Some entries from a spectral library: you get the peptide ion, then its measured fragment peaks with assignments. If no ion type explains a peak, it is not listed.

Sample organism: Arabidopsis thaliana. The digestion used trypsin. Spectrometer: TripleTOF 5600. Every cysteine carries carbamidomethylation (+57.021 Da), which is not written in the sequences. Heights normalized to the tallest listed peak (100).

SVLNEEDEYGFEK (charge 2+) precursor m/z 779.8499
1259.500: 100 [y(10)], 1145.465: 43 [y(9)], 480.244: 39 [y(4)], 686.805: 26 [y(11)(2+)], 887.361: 22 [y(7)], 643.300: 19 [y(5)], 1372.612: 17 [y(11)], 300.192: 17 [b(3)],
159.112: 13 [a(2)], 187.108: 13 [b(2)], 770.834: 13 [precursor-18(2+)], 276.155: 9 [y(2)], 414.235: 9 [b(4)], 526.250: 9 [b(5)-17], 543.282: 9 [b(5)], 1079.440: 9 [b(9)],
1242.476: 9 [y(10)-17], 1355.556: 4 [y(11)-17]
Chance of being right: 99%

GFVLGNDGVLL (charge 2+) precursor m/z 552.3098
205.096: 100 [b(2)], 842.399: 56 [b(9)-17], 800.459: 53 [y(8)], 245.182: 47 [y(2)], 417.252: 38 [b(4)], 859.446: 38 [b(9)], 177.100: 34 [a(2)], 972.515: 28 [b(10)],
304.166: 25 [b(3)], 687.356: 19 [y(7)], 630.346: 19 [y(6)], 669.349: 19 [y(7)-18], 686.310: 19 [b(7)-17], 760.367: 19 [b(8)], 782.437: 19 [y(8)-18]
Chance of being right: 99%